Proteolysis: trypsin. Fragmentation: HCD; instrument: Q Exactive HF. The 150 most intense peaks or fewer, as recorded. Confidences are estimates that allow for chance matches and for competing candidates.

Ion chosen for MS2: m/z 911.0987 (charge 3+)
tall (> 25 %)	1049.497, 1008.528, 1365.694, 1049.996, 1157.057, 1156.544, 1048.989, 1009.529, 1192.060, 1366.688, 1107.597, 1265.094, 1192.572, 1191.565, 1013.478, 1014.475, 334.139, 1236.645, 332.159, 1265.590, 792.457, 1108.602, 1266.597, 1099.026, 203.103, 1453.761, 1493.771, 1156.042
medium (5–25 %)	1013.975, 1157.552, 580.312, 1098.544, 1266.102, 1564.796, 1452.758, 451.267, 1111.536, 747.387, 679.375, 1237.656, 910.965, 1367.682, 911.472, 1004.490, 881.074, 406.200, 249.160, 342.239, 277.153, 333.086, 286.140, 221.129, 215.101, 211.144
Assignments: y3 +YLR 451.267, y4 +E 580.312, y5 +V 679.375, y6 +L 792.457, y8 +SE 1008.528, y9 +V 1107.597, y10 +E 1236.645, y11 +E 1365.694, y12 +K 1493.771, y12++ 747.387, y13 +A 1564.796, y17++ 1013.478, y18++ +A 1048.989, y19++ +V 1098.544, y20++ +D 1156.042, y21++ +A 1191.565, y22++ +F 1265.094, b2 +TT 203.103, b3-H2O 332.159, DV internal 215.101, YL-CO internal 249.160, YL internal 277.153, ADV internal 286.140, GC(+57.02)D internal 333.086, FAD internal 334.139, EYL internal 406.200, y8 13C 1009.529, y17++ 13C 1013.975, y17++ 13C2 1014.475, y18++ 13C 1049.497, y18++ 13C2 1049.996, y9 13C 1108.602, y20++ 13C 1156.544, y21++ 13C 1192.060, y21++ 13C2 1192.572, y10 13C 1237.656, y22++ 13C 1265.590, y22++ 13C2 1266.102, y22++ 13C3 1266.597, y11 13C 1366.688, y11 13C2 1367.682
Proposed peptide: TTFADVAGC(+57.02)DEAKEEVSELVEYLR
Estimated confidence: high
Chemical formula: C117H183N29O44S
Mass error: +1.8 ppm
Share of listed intensity explained: 85%
Backbone bonds with an ion: 16 of 23
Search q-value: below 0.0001